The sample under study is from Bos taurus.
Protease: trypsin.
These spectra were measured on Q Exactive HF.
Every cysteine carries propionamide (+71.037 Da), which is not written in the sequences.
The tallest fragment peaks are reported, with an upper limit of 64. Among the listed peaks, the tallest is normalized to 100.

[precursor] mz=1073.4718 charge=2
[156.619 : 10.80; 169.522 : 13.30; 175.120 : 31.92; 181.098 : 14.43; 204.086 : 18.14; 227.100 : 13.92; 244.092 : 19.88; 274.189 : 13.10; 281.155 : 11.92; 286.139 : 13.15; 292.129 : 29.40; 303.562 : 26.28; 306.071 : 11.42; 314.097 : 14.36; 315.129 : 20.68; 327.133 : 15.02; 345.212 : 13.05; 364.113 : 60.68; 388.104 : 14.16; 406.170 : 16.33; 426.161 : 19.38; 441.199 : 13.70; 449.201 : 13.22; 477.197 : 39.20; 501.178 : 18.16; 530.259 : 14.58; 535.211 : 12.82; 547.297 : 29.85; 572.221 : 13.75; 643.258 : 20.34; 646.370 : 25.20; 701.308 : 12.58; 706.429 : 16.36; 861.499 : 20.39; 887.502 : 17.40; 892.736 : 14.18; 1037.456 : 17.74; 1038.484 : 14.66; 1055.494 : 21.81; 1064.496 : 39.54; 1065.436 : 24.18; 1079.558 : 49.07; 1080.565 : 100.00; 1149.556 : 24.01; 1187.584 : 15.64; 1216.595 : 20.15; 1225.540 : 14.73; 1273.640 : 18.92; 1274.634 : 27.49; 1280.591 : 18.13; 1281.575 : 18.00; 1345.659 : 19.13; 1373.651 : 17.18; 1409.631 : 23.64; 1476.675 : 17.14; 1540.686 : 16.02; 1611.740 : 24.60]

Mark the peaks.
y1 (175.120) | y2 (274.189) | y4 (547.297) | y5 (646.370) | y7 (887.502) | y9 (1149.556) | y10 (1280.591) | y11 (1409.631) | y12 (1540.686) | y13 (1611.740) | b2 (292.129) | b3 (406.170) | b4 (535.211) | y11-CH4SO (1345.659) | int(NEA) (315.129)

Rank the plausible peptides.
YQNEAMEMM[Oxidation]DQIVSWVR 90% or YQNEAMEM[Oxidation]MDQIVSWVR 10%
The doubt is over which residue is modified.